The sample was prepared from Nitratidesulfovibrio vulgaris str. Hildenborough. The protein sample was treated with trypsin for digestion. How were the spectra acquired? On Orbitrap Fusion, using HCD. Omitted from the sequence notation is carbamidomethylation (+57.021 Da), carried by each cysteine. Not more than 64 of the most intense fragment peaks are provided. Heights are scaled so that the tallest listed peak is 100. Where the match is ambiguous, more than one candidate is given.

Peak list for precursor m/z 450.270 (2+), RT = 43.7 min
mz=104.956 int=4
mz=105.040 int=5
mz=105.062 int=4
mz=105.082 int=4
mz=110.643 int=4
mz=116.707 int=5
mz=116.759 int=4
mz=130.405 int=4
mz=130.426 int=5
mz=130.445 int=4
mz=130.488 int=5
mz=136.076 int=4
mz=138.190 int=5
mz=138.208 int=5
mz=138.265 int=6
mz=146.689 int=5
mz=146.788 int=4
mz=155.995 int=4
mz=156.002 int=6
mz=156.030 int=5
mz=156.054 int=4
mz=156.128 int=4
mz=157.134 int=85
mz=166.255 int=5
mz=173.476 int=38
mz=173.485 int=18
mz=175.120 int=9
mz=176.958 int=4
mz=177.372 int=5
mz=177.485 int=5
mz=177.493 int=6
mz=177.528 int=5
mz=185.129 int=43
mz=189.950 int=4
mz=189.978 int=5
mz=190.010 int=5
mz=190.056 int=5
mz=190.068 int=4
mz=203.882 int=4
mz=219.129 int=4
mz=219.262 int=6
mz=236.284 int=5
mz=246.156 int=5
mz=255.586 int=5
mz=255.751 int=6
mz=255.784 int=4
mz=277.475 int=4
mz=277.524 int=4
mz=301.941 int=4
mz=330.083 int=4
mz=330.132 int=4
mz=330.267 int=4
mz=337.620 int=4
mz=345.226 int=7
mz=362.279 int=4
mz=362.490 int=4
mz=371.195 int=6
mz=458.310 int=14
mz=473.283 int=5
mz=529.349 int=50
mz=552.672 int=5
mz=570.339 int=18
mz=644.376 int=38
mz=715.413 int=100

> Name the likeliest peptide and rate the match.
ALADALVAR [very high]

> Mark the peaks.
715.413 is y(7); 157.134 is a(2); 529.349 is y(5); 185.129 is b(2); 644.376 is y(6); 458.310 is y(4); 175.120 is y(1); 345.226 is y(3); 371.195 is b(4); 246.156 is y(2)

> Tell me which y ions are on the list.
y1, y2, y3, y4, y5, y6 and y7.

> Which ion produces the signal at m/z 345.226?
The identity of the m/z 345.226 peak is y(3): the last 3 residues (VAR), charge 1+.

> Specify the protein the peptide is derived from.
NAD-dependent epimerase/dehydratase (DVU_2932, Q727C3), residues 15 to 23.